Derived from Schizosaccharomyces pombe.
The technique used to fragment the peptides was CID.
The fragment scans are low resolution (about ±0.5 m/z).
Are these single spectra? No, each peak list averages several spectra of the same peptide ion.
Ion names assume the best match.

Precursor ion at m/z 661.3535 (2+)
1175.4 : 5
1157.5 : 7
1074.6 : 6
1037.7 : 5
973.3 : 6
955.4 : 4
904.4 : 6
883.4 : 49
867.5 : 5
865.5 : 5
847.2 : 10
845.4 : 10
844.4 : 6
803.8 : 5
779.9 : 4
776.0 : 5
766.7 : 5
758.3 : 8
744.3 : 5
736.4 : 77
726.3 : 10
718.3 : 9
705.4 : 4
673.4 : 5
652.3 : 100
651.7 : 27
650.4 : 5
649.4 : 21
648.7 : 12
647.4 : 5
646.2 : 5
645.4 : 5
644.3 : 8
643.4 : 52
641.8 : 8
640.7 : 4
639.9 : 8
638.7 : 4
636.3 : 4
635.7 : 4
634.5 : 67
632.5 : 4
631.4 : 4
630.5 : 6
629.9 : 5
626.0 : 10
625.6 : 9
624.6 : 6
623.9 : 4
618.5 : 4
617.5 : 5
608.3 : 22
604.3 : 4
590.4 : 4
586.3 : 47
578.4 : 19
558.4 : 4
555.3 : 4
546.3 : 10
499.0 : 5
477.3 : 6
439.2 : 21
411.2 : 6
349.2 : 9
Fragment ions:
652.3	precursor-H2O 2+
736.4	y7
883.4	y8
586.3	b5
439.2	b4
649.4	y6
578.4	y5
845.4	b8
546.3	y10-H2O 2+
726.3	b7-H2O
349.2	y3
718.3	y7-H2O
1157.5	b11-H2O
411.2	a4
477.3	y4
1074.6	b10
650.4	y6 13C
744.3	b7
865.5	y8-H2O
673.4	b6
558.4	a5
555.3	y10 2+
955.4	b9-H2O
Candidates, best first:
#1 Q(pyro)TLLFSATQTTK [0.99]
Modifications: cyclisation to pyroglutamate on Q1; Calculated monoisotopic mass: 1320.6925 Da; Cleavages seen: 8 of 11; Source protein: ATP-dependent RNA helicase has1 (has1, Q09916); Residues whose order the peaks leave open: Q1-T2, T11-K12